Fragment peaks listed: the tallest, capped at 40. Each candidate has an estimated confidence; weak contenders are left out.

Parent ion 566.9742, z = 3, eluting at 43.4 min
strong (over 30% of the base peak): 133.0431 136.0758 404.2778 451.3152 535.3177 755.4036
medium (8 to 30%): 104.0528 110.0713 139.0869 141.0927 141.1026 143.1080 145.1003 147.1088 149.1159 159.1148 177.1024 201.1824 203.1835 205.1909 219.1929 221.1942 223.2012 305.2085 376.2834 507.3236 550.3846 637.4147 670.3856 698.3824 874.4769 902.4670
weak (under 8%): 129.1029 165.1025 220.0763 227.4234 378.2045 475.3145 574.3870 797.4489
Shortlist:
1. [+304.2054]-VMYGFC[+57.0215]SVK[+304.2054] | 0.99
Chemical formula: C63[13C]14H123N17[15N]2O19S2
Monoisotopic mass: 1697.9094 Da
Precursor mass error: -5.1 ppm
Backbone bonds with an ion: 8 of 8
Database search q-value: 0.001
Neutral mass: 1697.901 Da
Peak labels:
* 451.3152 = y1
* 550.3846 = y2
* 637.4147 = y3
* 797.4489 = y4
* 404.2778 = b1
* 535.3177 = b2
* 698.3824 = b3
* 755.4036 = b4
* 902.4670 = b5
* 376.2834 = a1
* 507.3236 = a2
* 670.3856 = a3
* 874.4769 = a5
* 104.0528 = imm M
* 133.0431 = imm C(cam)
* 136.0758 = imm Y
* 305.2085 = intact tag

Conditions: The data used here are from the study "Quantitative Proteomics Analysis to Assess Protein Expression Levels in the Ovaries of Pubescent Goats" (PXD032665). The material is from Capra hircus. Sample details: strain: Anhui white goat; material: ovary; itraq mix: prepubertal and pubertal ovaries. The proteins had been digested by trypsin. Spectra from Q Exactive HF.